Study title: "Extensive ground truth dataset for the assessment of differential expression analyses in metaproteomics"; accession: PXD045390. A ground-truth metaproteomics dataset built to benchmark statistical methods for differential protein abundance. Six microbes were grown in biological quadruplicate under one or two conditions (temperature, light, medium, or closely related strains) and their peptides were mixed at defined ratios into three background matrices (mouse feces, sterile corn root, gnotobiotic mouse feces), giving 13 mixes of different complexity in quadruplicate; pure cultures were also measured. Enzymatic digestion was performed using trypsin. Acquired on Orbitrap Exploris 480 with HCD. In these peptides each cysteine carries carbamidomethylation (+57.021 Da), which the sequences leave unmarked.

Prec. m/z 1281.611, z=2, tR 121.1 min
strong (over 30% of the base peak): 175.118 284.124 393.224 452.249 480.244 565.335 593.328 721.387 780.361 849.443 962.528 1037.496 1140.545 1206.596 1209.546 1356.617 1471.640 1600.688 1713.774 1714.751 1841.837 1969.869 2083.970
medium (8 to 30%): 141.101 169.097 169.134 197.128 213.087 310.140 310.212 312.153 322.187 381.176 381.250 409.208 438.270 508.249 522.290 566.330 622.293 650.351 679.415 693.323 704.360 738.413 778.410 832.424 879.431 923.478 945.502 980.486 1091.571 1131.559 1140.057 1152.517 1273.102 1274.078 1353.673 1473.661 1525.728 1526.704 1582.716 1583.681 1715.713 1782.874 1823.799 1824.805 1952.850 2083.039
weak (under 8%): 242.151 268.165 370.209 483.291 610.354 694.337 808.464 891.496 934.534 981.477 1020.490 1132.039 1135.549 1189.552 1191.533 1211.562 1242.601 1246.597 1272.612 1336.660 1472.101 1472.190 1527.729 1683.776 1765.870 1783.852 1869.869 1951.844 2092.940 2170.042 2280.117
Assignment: APDPVLQQIEDFGDGTVSANDAFR (near certain, 99%)
Calculated monoisotopic mass: 2561.2034 Da
Share of listed intensity explained: 81%
Cleavages seen: 22 of 23
Peak labels: [(175.12, "y1"), (322.19, "y2"), (393.22, "y3"), (508.25, "y4"), (622.29, "y5"), (693.32, "y6"), (780.36, "y7"), (879.43, "y8"), (980.49, "y9"), (1037.50, "y10"), (1152.52, "y11"), (1209.55, "y12"), (1356.62, "y13"), (1471.64, "y14"), (1600.69, "y15"), (1713.77, "y16"), (1841.84, "y17"), (1969.87, "y18"), (1140.06, "y21²⁺"), (169.10, "b2"), (284.12, "b3"), (381.18, "b4"), (480.24, "b5"), (593.33, "b6"), (721.39, "b7"), (849.44, "b8"), (962.53, "b9"), (1091.57, "b10"), (1206.60, "b11"), (1353.67, "b12"), (1525.73, "b14"), (1683.78, "b16"), (1869.87, "b18"), (1191.53, "y12-H2O"), (1823.80, "y17-H2O"), (1824.81, "y17-NH3"), (1952.85, "y18-NH3"), (704.36, "b7-NH3"), (832.42, "b8-NH3"), (945.50, "b9-NH3"), (141.10, "a2"), (452.25, "a5"), (565.34, "a6"), (934.53, "a9"), (1272.61, "p-H2O²⁺"), (1273.10, "p-NH3²⁺"), (169.13, "internal-PV-CO"), (197.13, "internal-PV"), (213.09, "internal-PD"), (242.15, "internal-LQ"), (310.14, "internal-PDP"), (310.21, "internal-PVL"), (312.15, "internal-DPV"), (370.21, "internal-LQQ"), (409.21, "internal-PDPV"), (438.27, "internal-PVLQ"), (483.29, "internal-LQQI"), (522.29, "internal-PDPVL"), (566.33, "internal-PVLQQ"), (650.35, "internal-PDPVLQ"), (679.42, "internal-PVLQQI")]